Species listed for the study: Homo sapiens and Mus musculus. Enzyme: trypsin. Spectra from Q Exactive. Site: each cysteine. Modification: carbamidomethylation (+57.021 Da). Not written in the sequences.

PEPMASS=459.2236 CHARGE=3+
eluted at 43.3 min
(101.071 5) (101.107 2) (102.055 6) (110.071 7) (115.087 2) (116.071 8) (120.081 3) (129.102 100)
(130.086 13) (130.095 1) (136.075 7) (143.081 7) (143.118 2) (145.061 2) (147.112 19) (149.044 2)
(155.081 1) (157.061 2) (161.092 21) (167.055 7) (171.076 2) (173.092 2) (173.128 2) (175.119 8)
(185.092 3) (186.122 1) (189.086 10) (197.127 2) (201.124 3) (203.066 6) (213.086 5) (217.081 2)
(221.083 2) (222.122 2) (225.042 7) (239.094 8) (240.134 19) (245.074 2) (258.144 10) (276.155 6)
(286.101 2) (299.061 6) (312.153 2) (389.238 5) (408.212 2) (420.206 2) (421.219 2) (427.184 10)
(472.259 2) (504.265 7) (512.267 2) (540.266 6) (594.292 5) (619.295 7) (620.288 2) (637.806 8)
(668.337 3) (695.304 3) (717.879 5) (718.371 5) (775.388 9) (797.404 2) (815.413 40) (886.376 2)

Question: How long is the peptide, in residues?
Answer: The peptide has 12 residues.

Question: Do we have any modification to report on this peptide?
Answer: Modifications to report: none.

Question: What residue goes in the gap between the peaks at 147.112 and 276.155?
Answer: The gap comes to 129.043. The residue that fits is glutamate (E), residue mass 129.043.

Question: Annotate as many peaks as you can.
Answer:
imm(K)	101.11
imm(E)	102.06
y1-H2O	129.10
y1-NH3	130.09
y1	147.11
a2	161.09
b2-H2O	171.08
b2	189.09
y2-H2O	258.14
y2	276.16
b3-H2O	286.10
internal PVD	312.15
y3	389.24
y7^2	408.21
internal PVDD	427.18
y8^2	472.26
y4	504.27
internal PVDDI	540.27
y10^2	594.29
y5	619.30
y11^2	637.81
y7-H2O	797.40
y7	815.41

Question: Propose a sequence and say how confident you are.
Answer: TSDEKPVDDIEK
Reliability: 99%